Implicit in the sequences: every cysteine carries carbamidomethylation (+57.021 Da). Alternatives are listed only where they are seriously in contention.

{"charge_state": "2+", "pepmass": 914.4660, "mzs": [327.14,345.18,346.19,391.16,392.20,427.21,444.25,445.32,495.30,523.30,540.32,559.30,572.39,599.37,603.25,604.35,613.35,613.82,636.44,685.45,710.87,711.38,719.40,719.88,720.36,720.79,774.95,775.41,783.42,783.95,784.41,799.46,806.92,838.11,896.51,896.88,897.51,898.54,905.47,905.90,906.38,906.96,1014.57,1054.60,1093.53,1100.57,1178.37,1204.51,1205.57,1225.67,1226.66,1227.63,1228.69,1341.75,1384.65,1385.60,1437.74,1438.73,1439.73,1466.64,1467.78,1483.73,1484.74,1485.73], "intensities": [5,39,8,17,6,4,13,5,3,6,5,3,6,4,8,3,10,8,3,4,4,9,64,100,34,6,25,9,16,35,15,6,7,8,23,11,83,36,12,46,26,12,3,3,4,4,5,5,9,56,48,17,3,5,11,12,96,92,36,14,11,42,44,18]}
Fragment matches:
327.14 y3-H2O
345.18 y3
391.16 b3
392.20 b3 13C
427.21 y4-NH3
444.25 y4
445.32 y4 13C
572.39 y5
603.25 b5
604.35 b5 13C
613.35 y11++
685.45 y6
719.40 y13++
783.42 y14++
799.46 y7
905.47 precursor-H2O++
1014.57 y9
1225.67 y11
1226.66 y11 13C
1384.65 b12
1437.74 y13
1438.73 y13 13C
1466.64 b13-NH3
1467.78 b13-NH3 13C
1483.73 b13
1484.74 b13 13C
Plausible peptides:
1. VYQPDPNNTNLQVPTK	high
Mods: none
Calculated monoisotopic mass: 1826.9163 Da
Bond coverage: 9 of 15
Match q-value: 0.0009
Observed mass: 1826.917 Da

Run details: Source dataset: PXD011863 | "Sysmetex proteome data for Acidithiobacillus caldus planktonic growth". Origin (species): Acidithiobacillus caldus. Recorded for this sample: material: planktonic cells. The digestion used trypsin. Instrument used: LTQ Orbitrap Elite. MS2 resolution: low (0.5 m/z tolerance).